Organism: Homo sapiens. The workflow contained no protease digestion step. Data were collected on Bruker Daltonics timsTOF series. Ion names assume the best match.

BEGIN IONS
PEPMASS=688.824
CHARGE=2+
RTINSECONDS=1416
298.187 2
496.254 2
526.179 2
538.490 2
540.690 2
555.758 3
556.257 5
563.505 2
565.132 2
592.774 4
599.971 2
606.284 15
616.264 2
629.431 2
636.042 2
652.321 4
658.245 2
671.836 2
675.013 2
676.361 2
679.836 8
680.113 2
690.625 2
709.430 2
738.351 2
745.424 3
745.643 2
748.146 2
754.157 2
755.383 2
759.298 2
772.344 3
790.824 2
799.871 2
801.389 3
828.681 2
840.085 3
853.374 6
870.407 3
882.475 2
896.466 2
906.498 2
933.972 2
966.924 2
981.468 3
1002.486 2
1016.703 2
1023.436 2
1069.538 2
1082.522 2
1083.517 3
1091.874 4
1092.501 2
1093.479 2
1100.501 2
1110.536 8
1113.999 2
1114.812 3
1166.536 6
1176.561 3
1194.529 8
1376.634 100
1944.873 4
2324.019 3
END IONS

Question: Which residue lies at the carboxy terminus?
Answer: Phenylalanine (F)

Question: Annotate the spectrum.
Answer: 555.758 [b9^2+] | 606.284 [b10^2+] | 738.351 [b6] | 853.374 [b7] | 981.468 [b8] | 1092.501 [b9-H2O] | 1093.479 [b9-NH3] | 1176.561 [y9] | 1194.529 [b10-NH3] | 1376.634 [precursor]

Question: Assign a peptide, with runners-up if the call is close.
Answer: AERFFSDKETF
Certainty: near certain, 99%
Next best: -

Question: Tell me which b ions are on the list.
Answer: b6, b7, b8, b9 and b10.

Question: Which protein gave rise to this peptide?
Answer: ADP-dependent glucokinase (ADPGK, Q9BRR6), residues 129 to 139.

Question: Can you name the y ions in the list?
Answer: y9.

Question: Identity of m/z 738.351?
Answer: m/z 738.351 is labelled b6, which refers to the first 6 residues (AERFFS), charge 1+.